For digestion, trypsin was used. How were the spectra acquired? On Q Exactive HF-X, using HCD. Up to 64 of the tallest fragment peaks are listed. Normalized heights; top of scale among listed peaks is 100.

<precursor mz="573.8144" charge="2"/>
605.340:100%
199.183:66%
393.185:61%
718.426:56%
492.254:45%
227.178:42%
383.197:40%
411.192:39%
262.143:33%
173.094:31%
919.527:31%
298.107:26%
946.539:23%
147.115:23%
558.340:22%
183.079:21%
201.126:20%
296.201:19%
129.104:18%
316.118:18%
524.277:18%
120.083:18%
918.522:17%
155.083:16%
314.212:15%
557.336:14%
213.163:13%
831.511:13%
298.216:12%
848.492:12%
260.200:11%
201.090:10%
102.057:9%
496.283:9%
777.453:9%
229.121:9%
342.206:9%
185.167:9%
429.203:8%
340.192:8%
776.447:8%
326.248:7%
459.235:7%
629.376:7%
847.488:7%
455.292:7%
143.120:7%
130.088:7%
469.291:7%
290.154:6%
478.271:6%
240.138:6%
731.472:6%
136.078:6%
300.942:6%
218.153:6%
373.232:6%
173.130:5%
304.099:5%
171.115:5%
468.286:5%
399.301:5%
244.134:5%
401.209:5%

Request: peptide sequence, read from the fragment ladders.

Taking the precursor at m/z 573.8144 with its charge of 2+, we get a neutral mass of 1145.614 Da.

y series, C-terminal end first, starting from the mass of water plus a proton (19.018):
y1 147.115: +128.097 = K
y2 262.143: +115.028 = D
y3 393.185: +131.042 = M
y4 492.254: +99.069 = V
y5 605.340: +113.086 = L/I
y6 718.426: +113.086 = L/I
y7 831.511: +113.085 = L/I
y8 946.539: +115.028 = D
End of the y ladder to MH+: 200.08 = a gap that fits A + E (order open)

Reading the b ions from the N-terminus, with a proton (1.007) as the start:
b2 201.090: +200.083 = a gap that fits A + E (order open)
b3 316.118: +115.028 = D
b4 429.203: +113.085 = L/I

So far the sequence reads {200.083}DLLLVMDK, with masses in place of the unread parts. L stands for leucine or isoleucine, which have the same mass.

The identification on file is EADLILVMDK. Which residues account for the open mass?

200.083 Da is EA, whose residues add up to 200.080.
Peptide mass: 1145.600 Da (calculated).

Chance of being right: 99%
Interpreted peaks: 147.115 (y1), 262.143 (y2), 393.185 (y3), 492.254 (y4), 605.340 (y5), 718.426 (y6), 831.511 (y7), 946.539 (y8), 201.090 (b2), 316.118 (b3), 429.203 (b4), 129.104 (y1-H2O), 130.088 (y1-NH3), 244.134 (y2-H2O), 183.079 (b2-H2O), 298.107 (b3-H2O), 411.192 (b4-H2O), 524.277 (b5-H2O), 102.057 (a1), 173.094 (a2), 401.209 (a4), 185.167 (internal LV-CO), 199.183 (internal LI-CO), 201.126 (internal DL-CO), 213.163 (internal LV), 227.178 (internal LI), 229.121 (internal DL), 326.248 (internal ILV), 342.206 (internal DLI), 455.292 (internal DLIL), 459.235 (internal LVMD)